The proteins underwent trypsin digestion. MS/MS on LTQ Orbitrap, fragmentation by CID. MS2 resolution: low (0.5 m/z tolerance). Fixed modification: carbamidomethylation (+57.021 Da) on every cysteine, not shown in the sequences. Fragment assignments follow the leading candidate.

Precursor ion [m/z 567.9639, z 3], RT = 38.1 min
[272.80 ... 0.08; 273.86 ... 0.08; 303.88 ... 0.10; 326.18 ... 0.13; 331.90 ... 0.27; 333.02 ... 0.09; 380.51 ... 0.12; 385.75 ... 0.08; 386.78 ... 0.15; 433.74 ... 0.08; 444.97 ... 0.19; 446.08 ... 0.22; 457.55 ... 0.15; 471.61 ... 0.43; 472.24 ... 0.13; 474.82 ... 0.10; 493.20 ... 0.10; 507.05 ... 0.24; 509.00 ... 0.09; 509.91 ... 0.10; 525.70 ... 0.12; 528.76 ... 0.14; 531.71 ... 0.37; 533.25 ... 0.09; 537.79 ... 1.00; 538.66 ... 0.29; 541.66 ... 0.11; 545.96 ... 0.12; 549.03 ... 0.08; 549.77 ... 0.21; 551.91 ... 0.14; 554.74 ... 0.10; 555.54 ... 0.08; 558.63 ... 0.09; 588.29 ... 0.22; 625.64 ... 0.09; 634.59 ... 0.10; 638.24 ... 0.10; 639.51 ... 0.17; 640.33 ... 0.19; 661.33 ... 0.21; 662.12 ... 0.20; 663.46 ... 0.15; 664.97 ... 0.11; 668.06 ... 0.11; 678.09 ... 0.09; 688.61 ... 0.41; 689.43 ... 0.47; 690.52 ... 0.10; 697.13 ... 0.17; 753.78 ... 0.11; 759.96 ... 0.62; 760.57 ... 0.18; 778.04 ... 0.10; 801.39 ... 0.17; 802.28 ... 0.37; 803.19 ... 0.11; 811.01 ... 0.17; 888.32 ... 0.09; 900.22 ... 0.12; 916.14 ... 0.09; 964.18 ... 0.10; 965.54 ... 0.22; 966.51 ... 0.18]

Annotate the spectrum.
y(5) 689.43 | y(6) +A 759.96 | y(8) 2+ +GM 474.82 | y(10) 2+ +GG 531.71 | y(11) 2+ +I 588.29 | b(6) 640.33 | b(7) +G 697.13 | b(10) 2+ +GGM 471.61 | b(11) 2+ +A 507.05 | b(13) 2+ +YT 639.51 | y(5) M+1 690.52

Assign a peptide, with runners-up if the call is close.
ADKVLIGGGMAYTFMK, 0.99

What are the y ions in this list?
y5, y6, y8, y10 and y11.

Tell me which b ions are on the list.
b6, b7, b10, b11 and b13.

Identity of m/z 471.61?
The identity of the m/z 471.61 peak is b(10) 2+: the first 10 residues (ADKVLIGGGM), charge 2+.